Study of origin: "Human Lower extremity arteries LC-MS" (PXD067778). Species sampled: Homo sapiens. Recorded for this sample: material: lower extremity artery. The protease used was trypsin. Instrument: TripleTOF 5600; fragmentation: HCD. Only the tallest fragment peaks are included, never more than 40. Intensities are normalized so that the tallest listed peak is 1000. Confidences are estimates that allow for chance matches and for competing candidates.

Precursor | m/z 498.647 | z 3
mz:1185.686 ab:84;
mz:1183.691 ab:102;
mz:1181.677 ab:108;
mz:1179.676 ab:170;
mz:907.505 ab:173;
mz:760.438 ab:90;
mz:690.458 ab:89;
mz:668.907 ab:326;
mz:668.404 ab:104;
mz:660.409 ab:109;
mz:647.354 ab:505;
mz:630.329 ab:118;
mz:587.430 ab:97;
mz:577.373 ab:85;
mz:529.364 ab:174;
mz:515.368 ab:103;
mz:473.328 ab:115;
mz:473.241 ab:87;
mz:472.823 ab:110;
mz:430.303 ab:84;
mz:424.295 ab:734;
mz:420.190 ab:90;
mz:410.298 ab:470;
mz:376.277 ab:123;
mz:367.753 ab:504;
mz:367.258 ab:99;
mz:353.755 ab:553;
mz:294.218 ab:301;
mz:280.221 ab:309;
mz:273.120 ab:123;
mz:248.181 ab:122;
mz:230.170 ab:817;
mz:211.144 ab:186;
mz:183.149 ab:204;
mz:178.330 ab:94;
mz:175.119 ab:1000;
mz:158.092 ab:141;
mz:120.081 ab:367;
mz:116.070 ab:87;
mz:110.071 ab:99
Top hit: [TMT6plex]-K[TMT6plex]FLPLFDR 99%
Mods: a TMT 6/10/11-plex tag on the N-terminus and a TMT 6/10/11-plex tag on K1
Chemical formula: C67[13C]8H118N14[15N]2O15
Monoisotopic mass: 1492.9172 Da
Share of listed intensity explained: 65%
Protein's organism: Homo sapiens
Measured neutral mass: 1492.919 Da
Marked peaks: 120.081 (immonium F) | 158.092 (y(1)-NH3) | 175.119 (y(1)) | 183.149 (internal LP-CO) | 211.144 (internal LP) | 230.170 (intact tag) | 273.120 (y(2)-NH3) | 294.218 (b(1)++) | 367.753 (b(2)++) | 420.190 (y(3)-NH3) | 424.295 (b(3)++) | 472.823 (b(4)++) | 473.241 (internal PLFD) | 473.328 (b(4)++ M+1) | 529.364 (b(5)++) | 587.430 (b(1)) | 630.329 (y(5)-NH3) | 647.354 (y(5)) | 660.409 (b(7)++) | 760.438 (y(6)) | 907.505 (y(7))